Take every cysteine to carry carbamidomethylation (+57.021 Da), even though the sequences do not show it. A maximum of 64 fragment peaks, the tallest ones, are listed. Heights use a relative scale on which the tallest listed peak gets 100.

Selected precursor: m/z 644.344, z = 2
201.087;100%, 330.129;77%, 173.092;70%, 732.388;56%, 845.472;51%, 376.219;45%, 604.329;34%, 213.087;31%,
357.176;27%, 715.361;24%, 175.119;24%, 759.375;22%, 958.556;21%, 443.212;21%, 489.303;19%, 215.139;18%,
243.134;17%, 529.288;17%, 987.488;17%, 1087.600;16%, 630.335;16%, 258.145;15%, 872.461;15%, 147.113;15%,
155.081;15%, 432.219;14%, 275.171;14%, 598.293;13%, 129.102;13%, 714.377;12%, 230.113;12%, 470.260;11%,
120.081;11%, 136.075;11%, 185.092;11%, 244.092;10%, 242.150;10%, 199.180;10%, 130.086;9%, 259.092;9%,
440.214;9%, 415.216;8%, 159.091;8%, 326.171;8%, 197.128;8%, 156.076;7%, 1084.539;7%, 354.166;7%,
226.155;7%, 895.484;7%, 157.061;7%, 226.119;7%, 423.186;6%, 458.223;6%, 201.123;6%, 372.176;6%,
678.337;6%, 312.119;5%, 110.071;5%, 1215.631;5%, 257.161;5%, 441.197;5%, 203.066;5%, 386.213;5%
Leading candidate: AEELIQDITQK
ID confidence: 99%
Alternatives: none close
Elemental formula: C55H94N14O21
Theoretical neutral mass: 1286.6718 Da
Matched intensity: 70%
Backbone bonds with an ion: 9 of 10
Protein: Ezrin (EZR, P15311)
Species: Homo sapiens
Assigned peaks:
- y1-H2O, 129.102
- y1-NH3, 130.086
- y1, 147.113
- a2, 173.092
- IT-H2O internal, 197.128
- b2, 201.087
- IT internal, 215.139
- TQ internal, 230.113
- IQ internal, 242.150
- EL internal, 243.134
- QD internal, 244.092
- y2-H2O, 257.161
- y2-NH3, 258.145
- EE internal, 259.092
- y2, 275.171
- b3-H2O, 312.119
- b3, 330.129
- EEL-H2O internal, 354.166
- IQD internal, 357.176
- EEL internal, 372.176
- y3, 376.219
- a4, 415.216
- b4, 443.212
- QDIT internal, 458.223
- LIQD internal, 470.260
- y4, 489.303
- y5, 604.329
- y6-H2O, 714.377
- y6-NH3, 715.361
- y6, 732.388
- y7, 845.472
- y8, 958.556
- y9, 1087.600

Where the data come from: The sample was obtained from Homo sapiens. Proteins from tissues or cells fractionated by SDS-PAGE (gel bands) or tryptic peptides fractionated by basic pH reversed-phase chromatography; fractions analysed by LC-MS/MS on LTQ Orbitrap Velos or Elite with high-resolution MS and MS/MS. Sample conditions: clinical group: histologically normal; time: adult; material: B cells; extract: basic reversed-phase peptide fractionation; method: basic reversed-phase fractionation, LTQ Orbitrap Elite; fraction: 24. The fragmentation method was HCD.